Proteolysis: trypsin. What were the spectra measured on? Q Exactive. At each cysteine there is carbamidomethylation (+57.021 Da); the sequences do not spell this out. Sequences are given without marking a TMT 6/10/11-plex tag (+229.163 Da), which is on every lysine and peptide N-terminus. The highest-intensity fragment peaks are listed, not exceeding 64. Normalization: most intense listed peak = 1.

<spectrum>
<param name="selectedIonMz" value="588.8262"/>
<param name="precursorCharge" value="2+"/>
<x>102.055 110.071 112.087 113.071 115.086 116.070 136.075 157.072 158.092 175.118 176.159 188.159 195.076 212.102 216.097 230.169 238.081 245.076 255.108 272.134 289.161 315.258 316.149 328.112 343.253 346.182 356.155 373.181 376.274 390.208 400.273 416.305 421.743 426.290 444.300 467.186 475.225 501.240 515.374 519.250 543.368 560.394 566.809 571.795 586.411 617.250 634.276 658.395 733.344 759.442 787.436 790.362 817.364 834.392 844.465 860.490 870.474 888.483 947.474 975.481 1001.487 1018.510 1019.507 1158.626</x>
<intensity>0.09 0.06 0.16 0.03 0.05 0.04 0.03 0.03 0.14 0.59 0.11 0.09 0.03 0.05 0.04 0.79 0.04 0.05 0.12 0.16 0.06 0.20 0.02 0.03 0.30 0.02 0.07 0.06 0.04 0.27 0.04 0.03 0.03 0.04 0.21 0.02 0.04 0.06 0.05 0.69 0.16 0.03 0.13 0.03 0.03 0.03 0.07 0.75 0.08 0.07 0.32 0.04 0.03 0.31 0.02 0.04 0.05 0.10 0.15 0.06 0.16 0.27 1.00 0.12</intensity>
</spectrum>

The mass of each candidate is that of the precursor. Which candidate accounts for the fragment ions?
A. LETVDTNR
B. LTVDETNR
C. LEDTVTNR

The answer is B, LTVDETNR.

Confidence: 99%
Peak assignments:
- imm. E, 102.06
- imm. R-17, 112.09
- y1-17, 158.09
- y1, 175.12
- internal TN, 216.10
- intact tag, 230.17
- internal DE, 245.08
- y2-17, 272.13
- y2, 289.16
- a1, 315.26
- internal TVD, 316.15
- b1, 343.25
- y3-17, 373.18
- y3, 390.21
- a2, 416.31
- b2-18, 426.29
- b2, 444.30
- y4-18, 501.24
- a3, 515.37
- y4, 519.25
- b3, 543.37
- y5-17, 617.25
- y5, 634.28
- b4, 658.40
- y6, 733.34
- a5, 759.44
- b5, 787.44
- y7-17, 817.36
- y7, 834.39
- a6, 860.49
- b6-18, 870.47
- b6, 888.48